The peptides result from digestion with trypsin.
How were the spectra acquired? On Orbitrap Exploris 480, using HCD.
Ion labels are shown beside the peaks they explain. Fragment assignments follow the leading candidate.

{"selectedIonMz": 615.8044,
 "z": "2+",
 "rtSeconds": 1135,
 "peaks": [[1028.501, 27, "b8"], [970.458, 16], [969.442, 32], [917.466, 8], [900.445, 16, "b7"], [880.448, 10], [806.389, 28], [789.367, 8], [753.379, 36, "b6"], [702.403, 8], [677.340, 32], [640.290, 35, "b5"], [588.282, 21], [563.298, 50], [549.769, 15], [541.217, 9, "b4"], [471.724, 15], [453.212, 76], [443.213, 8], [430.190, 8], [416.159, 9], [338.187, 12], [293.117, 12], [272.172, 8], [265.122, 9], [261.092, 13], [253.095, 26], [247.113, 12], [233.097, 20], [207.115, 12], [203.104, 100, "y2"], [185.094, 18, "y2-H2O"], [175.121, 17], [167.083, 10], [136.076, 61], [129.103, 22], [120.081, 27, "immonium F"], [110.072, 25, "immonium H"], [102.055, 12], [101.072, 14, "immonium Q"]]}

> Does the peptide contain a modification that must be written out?
Yes, the following: oxidation on M1.

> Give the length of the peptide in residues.
Peptide length = 10 residues.

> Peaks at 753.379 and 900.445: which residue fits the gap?
The two peaks differ by 147.066; this matches phenylalanine (F), residue mass 147.068.

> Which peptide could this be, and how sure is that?
M[Oxidation]QHQVIFQPS
Confidence: 0.98

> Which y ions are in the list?
y2.